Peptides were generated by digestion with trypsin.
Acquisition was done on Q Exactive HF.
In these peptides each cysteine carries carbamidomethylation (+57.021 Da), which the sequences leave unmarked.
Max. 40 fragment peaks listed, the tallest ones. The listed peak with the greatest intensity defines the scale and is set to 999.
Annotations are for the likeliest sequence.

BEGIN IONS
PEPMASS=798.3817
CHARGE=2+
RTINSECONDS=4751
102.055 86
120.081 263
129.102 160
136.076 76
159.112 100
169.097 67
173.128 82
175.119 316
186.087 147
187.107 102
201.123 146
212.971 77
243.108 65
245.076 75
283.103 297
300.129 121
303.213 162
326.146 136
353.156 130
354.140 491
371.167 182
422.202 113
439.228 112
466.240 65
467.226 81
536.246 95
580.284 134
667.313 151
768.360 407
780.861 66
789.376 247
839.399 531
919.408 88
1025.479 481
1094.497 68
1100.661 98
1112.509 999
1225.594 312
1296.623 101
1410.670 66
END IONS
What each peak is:
175.12 y1
466.24 y4
580.28 y6
667.31 y7
768.36 y8
839.40 y9
1025.48 y10
1112.51 y11
1225.59 y12
1296.62 y13
1410.67 y14
186.09 b2
300.13 b3
371.17 b4
1094.50 y11-H2O
283.10 b3-NH3
353.16 b4-H2O
354.14 b4-NH3
467.23 b5-NH3
789.38 precursor-H2O²⁺
173.13 internal LS-CO
201.12 internal LS
243.11 internal GNA
120.08 immonium F
First choice: QGNALSWATSGGSGFR - 99%
Formula: C68H102N22O23
Mass error: +0.0 ppm
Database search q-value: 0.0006
Neutral mass: 1594.749 Da
Stretches of unproven order: Q1-G2, S13-F15